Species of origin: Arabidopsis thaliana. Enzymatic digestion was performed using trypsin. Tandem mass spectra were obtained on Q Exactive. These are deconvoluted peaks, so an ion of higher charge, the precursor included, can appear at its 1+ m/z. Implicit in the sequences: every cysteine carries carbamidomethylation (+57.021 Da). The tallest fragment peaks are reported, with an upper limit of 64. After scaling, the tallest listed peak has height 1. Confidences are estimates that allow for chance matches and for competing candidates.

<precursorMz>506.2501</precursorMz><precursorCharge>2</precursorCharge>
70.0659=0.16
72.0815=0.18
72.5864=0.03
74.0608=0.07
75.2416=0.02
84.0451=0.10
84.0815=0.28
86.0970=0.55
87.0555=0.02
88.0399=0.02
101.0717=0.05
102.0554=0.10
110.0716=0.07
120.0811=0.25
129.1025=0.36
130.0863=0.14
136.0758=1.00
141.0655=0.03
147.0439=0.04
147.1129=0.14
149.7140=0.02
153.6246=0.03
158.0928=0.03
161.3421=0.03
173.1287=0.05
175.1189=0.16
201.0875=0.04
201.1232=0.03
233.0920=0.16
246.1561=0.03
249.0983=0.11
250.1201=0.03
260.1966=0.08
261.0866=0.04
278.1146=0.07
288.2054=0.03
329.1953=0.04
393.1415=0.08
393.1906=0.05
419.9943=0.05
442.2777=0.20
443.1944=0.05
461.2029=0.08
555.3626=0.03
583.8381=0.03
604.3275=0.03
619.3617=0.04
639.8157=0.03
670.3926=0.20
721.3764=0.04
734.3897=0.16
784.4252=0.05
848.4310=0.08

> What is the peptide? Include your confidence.
1. YNDIIM[Oxidation]AR: 99%

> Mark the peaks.
86.0970 -> L/I immonium, 87.0555 -> N immonium, 88.0399 -> D immonium, 136.0758 -> Y immonium, 158.0928 -> y1-NH3, 175.1189 -> y1, 246.1561 -> y2, 250.1201 -> a2, 261.0866 -> b2-NH3, 278.1146 -> b2, 329.1953 -> y3-CH4SO, 393.1415 -> b3, 393.1906 -> y3, 442.2777 -> y4-CH4SO, 555.3626 -> y5-CH4SO, 619.3617 -> y5, 670.3926 -> y6-CH4SO, 734.3897 -> y6, 848.4310 -> y7

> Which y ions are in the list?
y1, y2, y3, y5, y6 and y7.